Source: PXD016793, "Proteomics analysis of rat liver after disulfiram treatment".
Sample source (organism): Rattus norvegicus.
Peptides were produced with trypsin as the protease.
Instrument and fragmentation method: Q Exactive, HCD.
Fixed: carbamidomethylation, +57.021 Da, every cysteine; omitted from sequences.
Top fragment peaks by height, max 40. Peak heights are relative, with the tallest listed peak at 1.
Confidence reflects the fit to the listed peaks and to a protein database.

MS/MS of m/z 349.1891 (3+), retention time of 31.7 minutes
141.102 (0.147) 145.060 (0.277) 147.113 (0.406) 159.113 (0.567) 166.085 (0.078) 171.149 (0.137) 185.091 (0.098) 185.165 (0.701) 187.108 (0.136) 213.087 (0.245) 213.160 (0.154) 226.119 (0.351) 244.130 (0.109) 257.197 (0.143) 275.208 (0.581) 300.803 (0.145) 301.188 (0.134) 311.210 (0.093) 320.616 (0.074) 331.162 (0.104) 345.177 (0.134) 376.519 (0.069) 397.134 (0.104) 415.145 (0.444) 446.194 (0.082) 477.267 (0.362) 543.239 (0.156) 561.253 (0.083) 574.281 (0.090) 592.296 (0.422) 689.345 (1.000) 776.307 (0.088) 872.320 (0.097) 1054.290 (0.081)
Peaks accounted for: 689.345 -> y6; 185.165 -> internal VL-CO; 275.208 -> y2; 415.145 -> internal PDSD; 592.296 -> y5; 147.113 -> y1; 477.267 -> y4; 226.119 -> b3-H2O; 145.060 -> b2; 213.087 -> internal PD; 543.239 -> internal PDSDK; 213.160 -> internal VL; 257.197 -> y2-H2O; 187.108 -> y3-NH3²⁺; 345.177 -> y6²⁺; 244.130 -> b3; 331.162 -> internal SDK; 185.091 -> internal PD-CO; 574.281 -> y5-H2O
Leading candidate: GSVLPDSDKK
Confidence in the match: 99%
Next best: nothing close
Modifications: none | Formula: C44H76N12O17 | Calculated mass: 1044.5451 Da | Measured neutral mass: 1044.545 Da | Order not shown by the fragments: G1-S2, S7-D8